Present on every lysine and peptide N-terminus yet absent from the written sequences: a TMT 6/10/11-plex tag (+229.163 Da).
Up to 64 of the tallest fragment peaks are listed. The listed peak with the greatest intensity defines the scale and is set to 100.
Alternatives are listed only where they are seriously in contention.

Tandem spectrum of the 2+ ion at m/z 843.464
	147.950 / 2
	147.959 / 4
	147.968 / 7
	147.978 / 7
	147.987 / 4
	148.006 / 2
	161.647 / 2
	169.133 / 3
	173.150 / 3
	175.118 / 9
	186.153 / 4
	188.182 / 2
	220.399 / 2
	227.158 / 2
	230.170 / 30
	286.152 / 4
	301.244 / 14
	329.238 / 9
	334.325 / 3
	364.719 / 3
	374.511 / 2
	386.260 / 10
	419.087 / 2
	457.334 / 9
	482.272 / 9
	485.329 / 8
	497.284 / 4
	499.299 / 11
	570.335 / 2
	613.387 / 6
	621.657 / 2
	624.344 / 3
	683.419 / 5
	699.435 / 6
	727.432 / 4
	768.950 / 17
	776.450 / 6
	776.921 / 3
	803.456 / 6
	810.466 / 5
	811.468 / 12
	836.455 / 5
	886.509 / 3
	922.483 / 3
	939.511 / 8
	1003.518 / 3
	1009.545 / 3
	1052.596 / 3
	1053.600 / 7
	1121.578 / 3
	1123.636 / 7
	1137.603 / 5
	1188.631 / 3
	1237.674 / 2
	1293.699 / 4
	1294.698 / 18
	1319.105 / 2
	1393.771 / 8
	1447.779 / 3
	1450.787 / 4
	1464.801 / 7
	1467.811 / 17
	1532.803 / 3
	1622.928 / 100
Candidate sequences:
  VGVQNM(ox)ELAPVQR (prob. 0.99)
Calculated monoisotopic mass: 1684.9133 Da
Intensity explained: 40%
Backbone bonds with an ion: 9 of 12
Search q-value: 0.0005
Peaks accounted for: y1 = 175.118 | y4 = 499.299 | y5 = 570.335 | y6 = 683.419 | b1 = 329.238 | b2 = 386.260 | b3 = 485.329 | b4 = 613.387 | b5 = 727.432 | b7 = 1003.518 | y2-NH3 = 286.152 | y4-NH3 = 482.272 | y9-CH4SO = 1009.545 | y10-CH4SO = 1137.603 | y12-CH4SO = 1293.699 | b6-CH4SO = 810.466 | b7-CH4SO = 939.511 | b8-CH4SO = 1052.596 | b9-CH4SO = 1123.636 | a1 = 301.244 | a3 = 457.334 | a5 = 699.435 | precursor-CH4SO(2+) = 811.468 | intact tag = 230.170

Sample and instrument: The sample was obtained from Canis lupus familiaris. APEX2 biotin-phenol labelling, SP3 digestion with trypsin, TMT10plex labelling, high-pH fractionation into 6 fractions, nanoLC on Orbitrap Fusion Lumos, data-dependent acquisition. Sample conditions: strain: MDCK-II. The enzyme used for digestion was trypsin. Instrument used: Orbitrap Fusion Lumos.